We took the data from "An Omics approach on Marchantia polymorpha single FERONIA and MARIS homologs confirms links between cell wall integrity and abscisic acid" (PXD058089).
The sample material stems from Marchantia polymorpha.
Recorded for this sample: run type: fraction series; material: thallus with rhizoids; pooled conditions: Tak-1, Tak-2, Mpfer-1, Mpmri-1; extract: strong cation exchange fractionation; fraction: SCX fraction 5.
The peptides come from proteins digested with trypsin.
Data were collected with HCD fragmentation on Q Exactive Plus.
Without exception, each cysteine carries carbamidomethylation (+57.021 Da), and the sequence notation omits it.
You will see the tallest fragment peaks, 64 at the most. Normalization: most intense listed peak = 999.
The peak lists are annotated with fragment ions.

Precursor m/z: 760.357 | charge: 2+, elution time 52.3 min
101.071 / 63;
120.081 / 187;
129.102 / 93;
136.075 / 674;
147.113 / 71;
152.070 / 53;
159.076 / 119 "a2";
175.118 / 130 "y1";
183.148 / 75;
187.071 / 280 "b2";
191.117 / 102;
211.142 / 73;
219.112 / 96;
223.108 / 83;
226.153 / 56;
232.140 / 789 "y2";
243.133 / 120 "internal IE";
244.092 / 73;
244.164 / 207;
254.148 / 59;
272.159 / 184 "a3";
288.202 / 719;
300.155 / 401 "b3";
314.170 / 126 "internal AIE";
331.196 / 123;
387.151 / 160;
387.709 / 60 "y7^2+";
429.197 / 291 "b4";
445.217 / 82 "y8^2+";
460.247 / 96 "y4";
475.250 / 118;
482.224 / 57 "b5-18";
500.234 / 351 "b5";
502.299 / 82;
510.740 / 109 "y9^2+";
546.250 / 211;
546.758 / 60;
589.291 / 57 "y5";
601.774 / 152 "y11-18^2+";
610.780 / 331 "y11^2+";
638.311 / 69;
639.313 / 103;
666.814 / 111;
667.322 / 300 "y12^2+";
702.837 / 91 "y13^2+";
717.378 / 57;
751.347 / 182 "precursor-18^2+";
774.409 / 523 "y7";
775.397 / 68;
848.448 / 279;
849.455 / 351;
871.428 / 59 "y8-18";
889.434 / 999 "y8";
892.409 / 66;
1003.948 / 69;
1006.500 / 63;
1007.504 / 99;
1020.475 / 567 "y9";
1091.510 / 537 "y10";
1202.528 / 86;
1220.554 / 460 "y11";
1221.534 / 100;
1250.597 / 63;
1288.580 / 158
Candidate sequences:
* DAIEAMN(deam)GKELDGR - almost certain
Formula: C61H102N18O25S; Monoisotopic mass: 1518.6984 Da; Stretches of unproven order: G8-K9, L11-D12